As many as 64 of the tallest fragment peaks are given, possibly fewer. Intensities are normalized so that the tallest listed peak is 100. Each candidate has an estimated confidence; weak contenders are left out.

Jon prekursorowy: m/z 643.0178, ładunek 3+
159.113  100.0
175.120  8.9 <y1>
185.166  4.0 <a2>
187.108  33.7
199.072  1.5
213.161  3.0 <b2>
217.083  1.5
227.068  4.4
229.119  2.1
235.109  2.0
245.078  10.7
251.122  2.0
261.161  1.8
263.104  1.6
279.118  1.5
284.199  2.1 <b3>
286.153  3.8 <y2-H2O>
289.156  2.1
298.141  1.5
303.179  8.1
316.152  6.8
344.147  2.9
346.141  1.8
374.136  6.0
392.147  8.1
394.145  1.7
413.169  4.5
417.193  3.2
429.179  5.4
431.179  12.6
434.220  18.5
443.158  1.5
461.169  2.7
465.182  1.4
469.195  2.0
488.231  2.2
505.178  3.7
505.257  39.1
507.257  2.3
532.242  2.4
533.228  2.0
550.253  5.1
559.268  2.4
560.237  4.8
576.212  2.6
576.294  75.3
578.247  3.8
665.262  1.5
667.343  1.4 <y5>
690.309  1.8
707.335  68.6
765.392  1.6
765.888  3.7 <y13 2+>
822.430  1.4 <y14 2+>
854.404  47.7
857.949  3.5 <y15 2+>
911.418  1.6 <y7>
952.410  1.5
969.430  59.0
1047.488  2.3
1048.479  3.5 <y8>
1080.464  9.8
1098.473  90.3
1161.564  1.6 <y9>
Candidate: VLAIGQALIHEN[+0.9840]YTVER
Confidence: favoured, 80%
Alternative assignments: other [outside chance, 20%]
Measured neutral mass: 1926.032 Da

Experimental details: Species: Saccharomyces cerevisiae. The sample: material: cells; medium: medium lacking leucine and uracil. Proteolytic enzyme: trypsin. Instrument: Orbitrap Eclipse; fragmentation: HCD.